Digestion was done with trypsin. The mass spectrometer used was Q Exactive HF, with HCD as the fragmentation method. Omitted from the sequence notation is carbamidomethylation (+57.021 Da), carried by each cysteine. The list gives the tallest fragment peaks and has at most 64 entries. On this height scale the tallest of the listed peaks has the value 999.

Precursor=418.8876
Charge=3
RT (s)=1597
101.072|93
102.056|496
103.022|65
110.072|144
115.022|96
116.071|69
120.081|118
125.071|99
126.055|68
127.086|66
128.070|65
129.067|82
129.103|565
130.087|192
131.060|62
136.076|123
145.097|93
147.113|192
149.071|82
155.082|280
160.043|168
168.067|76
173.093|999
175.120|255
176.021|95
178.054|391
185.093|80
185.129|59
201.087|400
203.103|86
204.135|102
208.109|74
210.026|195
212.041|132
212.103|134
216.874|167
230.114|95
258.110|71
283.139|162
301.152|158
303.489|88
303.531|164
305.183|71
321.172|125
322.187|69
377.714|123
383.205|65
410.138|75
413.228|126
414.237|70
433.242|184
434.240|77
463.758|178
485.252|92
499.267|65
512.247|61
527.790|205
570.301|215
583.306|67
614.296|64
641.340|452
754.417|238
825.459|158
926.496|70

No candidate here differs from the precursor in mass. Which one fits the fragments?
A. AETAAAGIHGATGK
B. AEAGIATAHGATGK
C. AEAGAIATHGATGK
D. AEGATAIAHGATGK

D
b and y ions matched in the spectrum: 7 for A, 11 for B, 9 for C and 16 for D.

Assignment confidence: confident, 99%
Fragment matches: [(101.072, "internal GA-CO"), (102.056, "imm. E"), (110.072, "imm. H"), (129.067, "internal GA"), (129.103, "y(1)-H2O+"), (130.087, "y(1)-NH3+"), (147.113, "y(1)+"), (173.093, "a(2)+"), (185.129, "internal AI"), (201.087, "b(2)+"), (204.135, "y(2)+"), (230.114, "a(3)+"), (258.110, "b(3)+"), (301.152, "internal GATA"), (305.183, "y(3)+"), (321.172, "y(7)++"), (322.187, "internal IAH"), (377.714, "y(8)++"), (413.228, "y(9)++"), (433.242, "y(5)+"), (463.758, "y(10)++"), (527.790, "y(12)++"), (570.301, "y(6)+"), (583.306, "y(13)-H2O++"), (641.340, "y(7)+"), (754.417, "y(8)+"), (825.459, "y(9)+"), (926.496, "y(10)+")]